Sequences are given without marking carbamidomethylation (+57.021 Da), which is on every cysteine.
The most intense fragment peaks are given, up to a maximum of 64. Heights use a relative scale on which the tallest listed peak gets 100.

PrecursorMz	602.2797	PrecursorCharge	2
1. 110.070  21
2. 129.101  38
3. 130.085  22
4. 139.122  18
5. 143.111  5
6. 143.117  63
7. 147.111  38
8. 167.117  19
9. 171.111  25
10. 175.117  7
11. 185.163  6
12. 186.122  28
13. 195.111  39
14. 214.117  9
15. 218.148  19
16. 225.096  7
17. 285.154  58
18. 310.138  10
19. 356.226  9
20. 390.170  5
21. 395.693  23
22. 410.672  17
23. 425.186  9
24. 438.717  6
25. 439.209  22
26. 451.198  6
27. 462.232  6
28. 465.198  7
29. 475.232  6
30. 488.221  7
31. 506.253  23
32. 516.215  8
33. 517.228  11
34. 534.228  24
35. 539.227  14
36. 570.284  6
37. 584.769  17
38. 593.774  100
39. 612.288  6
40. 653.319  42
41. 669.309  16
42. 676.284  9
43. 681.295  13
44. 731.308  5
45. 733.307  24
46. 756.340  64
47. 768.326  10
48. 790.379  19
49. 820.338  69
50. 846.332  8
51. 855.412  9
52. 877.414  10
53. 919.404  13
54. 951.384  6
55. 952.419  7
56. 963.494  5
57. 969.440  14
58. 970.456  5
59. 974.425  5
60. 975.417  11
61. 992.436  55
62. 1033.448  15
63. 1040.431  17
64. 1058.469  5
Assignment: GINVSGHNM[Oxidation]MK
Reliability: tentative, 55%
Other possibilities: GINVSGHNMM[Oxidation]K [tentative, 40%]
Protein match: DUF1697 domain-containing protein (Fjoh_2933, A5FFR8); Residues: 10-20; Protein's organism: Flavobacterium johnsoniae; Neutral mass: 1202.545 Da
Peak identities under the best match:
- y1, 147.11
- y3, 425.19
- y4, 539.23
- y5, 676.28
- y6, 733.31
- y7, 820.34
- y7²⁺, 410.67
- y8, 919.40
- y9, 1033.45
- y9²⁺, 517.23
- b2, 171.11
- b3, 285.15
- y1-H2O, 129.10
- y1-NH3, 130.09
- y4-CH4SO, 475.23
- y5-CH4SO, 612.29
- y6-CH4SO, 669.31
- y7-CH4SO, 756.34
- y8-CH4SO, 855.41
- y8-H2O²⁺, 451.20
- a2, 143.12
- precursor-CH4SO²⁺, 570.28
- internal-NV-CO, 186.12
- internal-NV, 214.12
- H immonium, 110.07

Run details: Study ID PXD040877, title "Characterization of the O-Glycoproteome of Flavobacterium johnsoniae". In terms of species, the sample is from Flavobacterium johnsoniae UW101. Recorded for this sample: strain: UW101; material: soluble fraction; extract: SDS-PAGE gel bands, trypsin digest. The protease used was trypsin. The instrument in this experiment was Orbitrap Fusion Lumos.